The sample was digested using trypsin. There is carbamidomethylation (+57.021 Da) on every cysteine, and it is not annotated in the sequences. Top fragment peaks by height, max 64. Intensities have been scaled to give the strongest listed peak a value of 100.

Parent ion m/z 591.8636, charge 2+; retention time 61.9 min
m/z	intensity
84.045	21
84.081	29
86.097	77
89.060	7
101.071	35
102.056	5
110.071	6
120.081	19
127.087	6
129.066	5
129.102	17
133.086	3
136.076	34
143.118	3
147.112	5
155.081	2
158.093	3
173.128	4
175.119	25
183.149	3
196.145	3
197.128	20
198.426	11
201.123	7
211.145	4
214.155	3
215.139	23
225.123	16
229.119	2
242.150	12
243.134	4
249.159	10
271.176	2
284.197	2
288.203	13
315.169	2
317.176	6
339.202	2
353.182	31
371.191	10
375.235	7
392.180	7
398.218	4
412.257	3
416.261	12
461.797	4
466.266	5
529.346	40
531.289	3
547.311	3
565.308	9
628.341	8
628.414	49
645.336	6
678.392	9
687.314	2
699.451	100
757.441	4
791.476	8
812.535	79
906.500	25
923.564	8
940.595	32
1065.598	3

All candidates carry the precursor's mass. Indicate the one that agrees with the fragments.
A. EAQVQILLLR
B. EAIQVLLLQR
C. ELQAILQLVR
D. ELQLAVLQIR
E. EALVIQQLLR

Option: D; peptide: ELQLAVLQIR. Number of matched b and y ions: 2 for A, 3 for B, 6 for C, 10 for D and 3 for E.

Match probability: 0.99
Ion assignments:
  175.119 y1
  288.203 y2
  416.261 y3
  529.346 y4
  628.414 y5
  699.451 y6
  812.535 y7
  940.595 y8
  243.134 b2
  371.191 b3
  158.093 y1-NH3
  271.176 y2-NH3
  923.564 y8-NH3
  225.123 b2-H2O
  353.182 b3-H2O
  466.266 b4-H2O
  102.056 a1
  215.139 a2
  214.155 int LQ-CO
  242.150 int LQ
  284.197 int LAV
  412.257 int QLAV
  84.045 imm E-H2O
  86.097 imm L/I
  101.071 imm Q